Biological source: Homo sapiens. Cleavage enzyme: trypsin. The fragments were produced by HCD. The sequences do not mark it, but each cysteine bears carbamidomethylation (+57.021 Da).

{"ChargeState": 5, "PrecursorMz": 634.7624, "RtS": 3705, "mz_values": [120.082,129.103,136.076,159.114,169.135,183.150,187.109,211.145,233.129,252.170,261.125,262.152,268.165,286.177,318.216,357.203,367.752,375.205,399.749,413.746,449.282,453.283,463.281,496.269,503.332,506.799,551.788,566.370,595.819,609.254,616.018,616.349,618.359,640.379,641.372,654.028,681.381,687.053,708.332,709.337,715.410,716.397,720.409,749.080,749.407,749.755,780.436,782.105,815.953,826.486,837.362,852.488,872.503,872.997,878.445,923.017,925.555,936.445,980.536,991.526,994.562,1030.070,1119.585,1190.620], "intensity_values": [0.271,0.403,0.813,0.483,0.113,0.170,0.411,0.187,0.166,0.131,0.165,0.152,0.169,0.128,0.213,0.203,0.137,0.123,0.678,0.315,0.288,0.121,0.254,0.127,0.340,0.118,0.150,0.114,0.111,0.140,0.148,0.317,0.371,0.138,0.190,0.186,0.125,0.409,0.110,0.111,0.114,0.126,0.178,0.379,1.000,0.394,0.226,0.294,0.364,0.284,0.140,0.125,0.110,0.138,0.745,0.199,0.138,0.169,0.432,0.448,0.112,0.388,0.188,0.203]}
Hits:
1. YPVKQPLVSVVDTIAKQLAQIEMDLKSR (0.99)
Molecular formula: C142H241N37O42S; Bonds covered: 20 of 27; Observed mass: 3168.776 Da; Residues the ladder does not order: Y1-P2, V3-Q5, K16-L18, L25-K26, S27-R28
Fragment assignments:
mz,ion
136.076,imm. Y
159.114,internal-VS-CO
183.150,internal-PL-CO
187.109,internal-VS
211.145,internal-PL
233.129,a2
252.170,y4²⁺
261.125,b2
262.152,y2
268.165,internal-VSV-H2O
286.177,internal-VSV
357.203,b6²⁺
375.205,y6²⁺
413.746,b7²⁺
453.283,internal-PVKQ
463.281,b8²⁺
496.269,y8²⁺
503.332,y4
506.799,b9²⁺
551.788,y9-NH3²⁺
595.819,y10²⁺
616.349,b5
618.359,y5
654.028,y17³⁺
687.053,y18³⁺
749.080,y20³⁺
749.407,y6
780.436,y13²⁺
782.105,y21³⁺
815.953,y14²⁺
826.486,b7
872.503,y15²⁺
872.997,y15²⁺ isotope
878.445,y7
923.017,y16²⁺
925.555,b8
980.536,y17²⁺
991.526,y8
1030.070,y18²⁺
1119.585,y9
1190.620,y10